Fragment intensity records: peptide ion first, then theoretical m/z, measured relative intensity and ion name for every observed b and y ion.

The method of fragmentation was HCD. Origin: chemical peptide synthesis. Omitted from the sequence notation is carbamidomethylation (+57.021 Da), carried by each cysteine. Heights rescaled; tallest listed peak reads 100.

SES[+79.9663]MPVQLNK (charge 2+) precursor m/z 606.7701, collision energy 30
147.113	9	y1
217.082	20	b2
261.156	13	y2
349.713	15	y6^2
374.240	12	y3
384.080	9	b3
502.298	11	y4
601.367	5	y5
698.420	100	y6
829.460	10	y7
996.458	11	y8

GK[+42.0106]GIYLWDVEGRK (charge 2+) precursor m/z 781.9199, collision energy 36
147.113	10	y1
228.134	63	b2
285.156	100	b3
360.235	27	y3
398.240	12	b4
489.278	12	y4
588.346	45	y5
703.373	30	y6
889.453	62	y7
1002.537	49	y8
1165.600	75	y9
1278.684	4	y10
1335.706	35	y11

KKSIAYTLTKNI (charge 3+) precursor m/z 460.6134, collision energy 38
129.102	100	b2^2
132.102	9	y1
246.145	12	y2
257.197	12	b2
344.229	2	b3
374.240	22	y3
462.263	2	y8^2
475.287	26	y4
528.350	14	b5
588.372	8	y5
689.419	5	y6
691.414	4	b6
792.461	4	b7